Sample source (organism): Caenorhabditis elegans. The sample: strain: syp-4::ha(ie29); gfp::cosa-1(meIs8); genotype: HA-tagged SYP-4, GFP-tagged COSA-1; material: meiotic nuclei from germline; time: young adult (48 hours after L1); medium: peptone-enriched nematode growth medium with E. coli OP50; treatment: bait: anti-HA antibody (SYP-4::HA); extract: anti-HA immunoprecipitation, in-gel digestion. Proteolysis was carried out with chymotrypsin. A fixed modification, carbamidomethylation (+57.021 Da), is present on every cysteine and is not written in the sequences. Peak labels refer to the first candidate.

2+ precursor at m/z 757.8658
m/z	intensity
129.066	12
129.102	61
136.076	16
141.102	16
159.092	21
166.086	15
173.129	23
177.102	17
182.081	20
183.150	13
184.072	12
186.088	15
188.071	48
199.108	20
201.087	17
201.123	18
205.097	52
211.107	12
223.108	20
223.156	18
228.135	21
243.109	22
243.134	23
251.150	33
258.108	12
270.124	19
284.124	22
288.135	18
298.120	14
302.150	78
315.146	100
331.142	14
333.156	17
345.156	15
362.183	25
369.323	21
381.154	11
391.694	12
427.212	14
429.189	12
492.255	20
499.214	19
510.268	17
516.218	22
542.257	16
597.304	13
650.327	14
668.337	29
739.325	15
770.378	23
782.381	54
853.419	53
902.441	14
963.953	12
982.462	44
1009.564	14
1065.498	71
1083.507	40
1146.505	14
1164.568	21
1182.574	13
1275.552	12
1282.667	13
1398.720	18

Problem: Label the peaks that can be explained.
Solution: 205.097 y(1)+ +W; 333.156 y(2)+ +Q; 251.150 b(2)+ +HL; 510.268 b(5)+ +TGT; 597.304 b(6)+ +S; 668.337 b(7)+ +A; 782.381 b(8)+ +N; 391.694 b(8)++; 853.419 b(9)+ +A; 427.212 b(9)++; 982.462 b(10)+ +E; 1083.507 b(11)+ +T; 542.257 b(11)++; 1182.574 b(12)+ +V; 315.146 y(2)-H2O+; 1146.505 y(11)-NH3+; 492.255 b(5)-H2O+; 650.327 b(7)-H2O+; 1065.498 b(11)-H2O+; 1164.568 b(12)-H2O+; 223.156 a(2)+; 159.092 W immonium

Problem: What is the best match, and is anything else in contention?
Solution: HLTGTSANAETVQW (99%)